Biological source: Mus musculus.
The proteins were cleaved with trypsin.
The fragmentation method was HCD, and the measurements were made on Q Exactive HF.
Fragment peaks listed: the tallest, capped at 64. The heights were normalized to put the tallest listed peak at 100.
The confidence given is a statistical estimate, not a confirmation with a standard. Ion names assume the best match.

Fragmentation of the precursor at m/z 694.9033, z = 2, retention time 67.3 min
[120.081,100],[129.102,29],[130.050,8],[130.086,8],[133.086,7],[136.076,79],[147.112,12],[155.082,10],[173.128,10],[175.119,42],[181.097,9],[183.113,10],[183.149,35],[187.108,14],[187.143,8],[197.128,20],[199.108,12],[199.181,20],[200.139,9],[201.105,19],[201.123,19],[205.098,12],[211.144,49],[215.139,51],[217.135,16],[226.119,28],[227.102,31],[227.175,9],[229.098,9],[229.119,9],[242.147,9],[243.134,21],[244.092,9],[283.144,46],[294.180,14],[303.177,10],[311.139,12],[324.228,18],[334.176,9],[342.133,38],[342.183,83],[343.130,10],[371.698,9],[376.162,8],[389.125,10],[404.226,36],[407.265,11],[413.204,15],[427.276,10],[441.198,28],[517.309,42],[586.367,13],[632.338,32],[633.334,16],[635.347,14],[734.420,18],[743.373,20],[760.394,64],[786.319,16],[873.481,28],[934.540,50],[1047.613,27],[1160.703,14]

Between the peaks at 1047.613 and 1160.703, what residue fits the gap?
They sit 113.090 apart, and that matches leucine or isoleucine (L/I) (residue mass 113.084).

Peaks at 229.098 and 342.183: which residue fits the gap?
Subtraction gives 113.085, which matches the residue mass of leucine or isoleucine (L/I) (113.084).

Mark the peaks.
imm F	120.081
y1-H2O	129.102
y1-NH3	130.086
y1	147.112
a2	201.105
b2	229.098
int(PLI)	324.228
b3	342.183
int(NNF)	376.162
y3	407.265
y5	635.347
y6	734.420
y8	934.540
y9	1047.613
y10	1160.703

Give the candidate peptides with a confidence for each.
MPLISLVNNFLK, 99%

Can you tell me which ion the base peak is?
m/z 120.081 is assigned as imm F, that is, the immonium ion of phenylalanine.